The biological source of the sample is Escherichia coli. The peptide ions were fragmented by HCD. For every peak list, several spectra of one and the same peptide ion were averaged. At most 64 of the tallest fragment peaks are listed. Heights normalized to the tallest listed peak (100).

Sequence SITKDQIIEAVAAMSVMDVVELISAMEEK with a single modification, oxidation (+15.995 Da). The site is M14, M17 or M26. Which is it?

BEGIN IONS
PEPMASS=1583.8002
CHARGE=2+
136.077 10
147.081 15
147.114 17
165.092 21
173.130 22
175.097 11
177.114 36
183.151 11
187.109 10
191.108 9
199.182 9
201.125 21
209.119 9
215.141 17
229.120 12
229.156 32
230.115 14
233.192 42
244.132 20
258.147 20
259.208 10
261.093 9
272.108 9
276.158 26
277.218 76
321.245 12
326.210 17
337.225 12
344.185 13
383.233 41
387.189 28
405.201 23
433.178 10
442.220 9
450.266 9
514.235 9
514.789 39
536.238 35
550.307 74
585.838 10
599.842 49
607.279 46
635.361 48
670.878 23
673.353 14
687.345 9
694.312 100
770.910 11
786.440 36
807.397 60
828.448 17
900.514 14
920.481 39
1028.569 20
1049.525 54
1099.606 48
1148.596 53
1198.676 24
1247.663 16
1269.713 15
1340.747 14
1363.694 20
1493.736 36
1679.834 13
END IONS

SITKDQIIEAVAAM[Oxidation]SVMDVVELISAMEEK, modified at M14. The observation of y13 at 1493.736 and y15 at 1679.834 is consistent with M14 and inconsistent with M17. y6 at 694.312, y7 at 807.397 and y9 at 1049.525: consistent with M14, not with M26.

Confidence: very strong
Interpreted peaks: {"694.312": "y6", "807.397": "y7", "1049.525": "y9", "1148.596": "y10", "1099.606": "b10", "607.279": "y5", "920.481": "y8", "1493.736": "y13", "786.440": "b7", "536.238": "y4", "387.189": "y3-H2O", "276.158": "y2", "1198.676": "b11", "405.201": "y3", "173.130": "a2", "201.125": "b2", "244.132": "internal KD", "258.147": "y2-H2O", "1028.569": "b9", "828.448": "b16-H2O++", "215.141": "internal IT", "147.114": "y1", "1247.663": "y11", "1269.713": "b12", "1340.747": "b13", "673.353": "b6", "1679.834": "y15", "229.120": "internal VE", "187.109": "internal SV", "433.178": "internal SVMD", "261.093": "internal ME"}